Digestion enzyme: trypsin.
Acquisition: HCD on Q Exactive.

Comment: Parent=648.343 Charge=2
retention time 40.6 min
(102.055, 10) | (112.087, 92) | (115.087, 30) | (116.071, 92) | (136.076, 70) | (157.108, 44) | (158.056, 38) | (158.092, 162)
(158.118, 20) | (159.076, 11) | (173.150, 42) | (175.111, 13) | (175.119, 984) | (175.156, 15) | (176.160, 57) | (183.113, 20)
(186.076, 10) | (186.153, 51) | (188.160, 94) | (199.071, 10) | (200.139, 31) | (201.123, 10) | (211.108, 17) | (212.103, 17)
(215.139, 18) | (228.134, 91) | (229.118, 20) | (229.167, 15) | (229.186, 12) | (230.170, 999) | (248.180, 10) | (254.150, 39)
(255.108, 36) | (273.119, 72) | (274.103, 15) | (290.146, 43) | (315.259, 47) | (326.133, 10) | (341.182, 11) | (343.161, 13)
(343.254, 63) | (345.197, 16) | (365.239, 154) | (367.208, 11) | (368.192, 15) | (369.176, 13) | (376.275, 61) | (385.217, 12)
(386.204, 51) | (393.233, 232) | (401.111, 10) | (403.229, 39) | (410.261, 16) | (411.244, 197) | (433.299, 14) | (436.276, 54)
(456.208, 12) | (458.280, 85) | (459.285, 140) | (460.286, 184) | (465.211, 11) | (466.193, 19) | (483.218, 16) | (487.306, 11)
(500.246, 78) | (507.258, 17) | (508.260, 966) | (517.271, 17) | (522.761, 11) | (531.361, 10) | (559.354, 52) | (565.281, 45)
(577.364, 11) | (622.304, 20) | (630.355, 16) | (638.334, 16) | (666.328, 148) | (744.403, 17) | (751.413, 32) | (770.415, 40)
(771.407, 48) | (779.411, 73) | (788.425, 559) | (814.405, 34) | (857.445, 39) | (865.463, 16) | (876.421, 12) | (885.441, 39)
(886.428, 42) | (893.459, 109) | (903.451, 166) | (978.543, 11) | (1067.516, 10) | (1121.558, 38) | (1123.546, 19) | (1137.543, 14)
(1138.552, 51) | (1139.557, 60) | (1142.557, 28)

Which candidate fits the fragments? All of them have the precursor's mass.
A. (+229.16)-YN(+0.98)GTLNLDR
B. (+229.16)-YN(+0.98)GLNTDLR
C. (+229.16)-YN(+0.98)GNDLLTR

Best fit: A
Totals of matched b and y ions: 14 for A, 9 for B and 7 for C.

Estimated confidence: 99%
Annotation:
imm(R-NH3): 112.09
imm(Y): 136.08
y1-H2O: 157.11
y1-NH3: 158.09
internal GT: 159.08
y1: 175.12
internal LN-CO: 200.14
internal LD-CO: 201.12
internal TL: 215.14
internal LN: 228.13
internal LD: 229.12
intact tag: 230.17
y2-NH3: 273.12
internal N(+0.98)GT: 274.10
y2: 290.15
internal NLD: 343.16
a1: 365.24
y3-H2O: 385.22
y3-NH3: 386.20
b1: 393.23
y3: 403.23
y4-NH3: 500.25
b2: 508.26
y4: 517.27
b3: 565.28
y5: 630.36
a4: 638.33
b4: 666.33
a5: 751.41
y7-H2O: 770.42
b5: 779.41
y7: 788.43
a6: 865.46
b6-NH3: 876.42
y8-H2O: 885.44
y8-NH3: 886.43
b6: 893.46
y8: 903.45
b8: 1121.56